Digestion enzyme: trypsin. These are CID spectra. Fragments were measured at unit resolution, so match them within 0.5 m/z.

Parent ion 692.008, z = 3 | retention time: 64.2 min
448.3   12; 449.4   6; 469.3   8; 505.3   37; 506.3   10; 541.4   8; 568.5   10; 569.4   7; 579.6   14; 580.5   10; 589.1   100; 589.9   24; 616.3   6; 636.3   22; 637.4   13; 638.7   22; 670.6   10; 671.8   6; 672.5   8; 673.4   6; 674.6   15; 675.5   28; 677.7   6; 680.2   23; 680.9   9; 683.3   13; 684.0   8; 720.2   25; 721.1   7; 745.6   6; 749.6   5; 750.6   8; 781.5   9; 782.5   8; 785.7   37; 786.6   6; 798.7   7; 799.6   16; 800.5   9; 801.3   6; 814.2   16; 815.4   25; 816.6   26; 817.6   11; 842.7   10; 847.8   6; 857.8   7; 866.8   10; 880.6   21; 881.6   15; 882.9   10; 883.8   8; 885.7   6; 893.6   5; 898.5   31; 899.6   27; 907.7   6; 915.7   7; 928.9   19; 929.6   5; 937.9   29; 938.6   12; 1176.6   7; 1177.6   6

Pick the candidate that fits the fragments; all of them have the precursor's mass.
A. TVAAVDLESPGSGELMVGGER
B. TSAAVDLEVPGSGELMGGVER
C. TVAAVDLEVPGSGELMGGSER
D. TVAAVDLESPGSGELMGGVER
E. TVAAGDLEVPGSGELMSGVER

TVAAVDLEVPGSGELMGGSER (C).

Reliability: 99%
Peak assignments: 589.1 [y12 2+]; 505.3 [y5]; 785.7 [b16 2+]; 898.5 [b9]; 720.2 [b15 2+]; 638.7 [y13 2+]; 636.3 [y6]; 880.6 [b9-H2O]; 814.2 [b17 2+]; 799.6 [b8]; 881.6 [b9-H2O isotope]; 448.3 [y4]; 506.3 [y5 isotope]; 842.7 [b18 2+]; 781.5 [b8-H2O]; 800.5 [b8 isotope]; 1176.6 [y12]; 1177.6 [y12 isotope]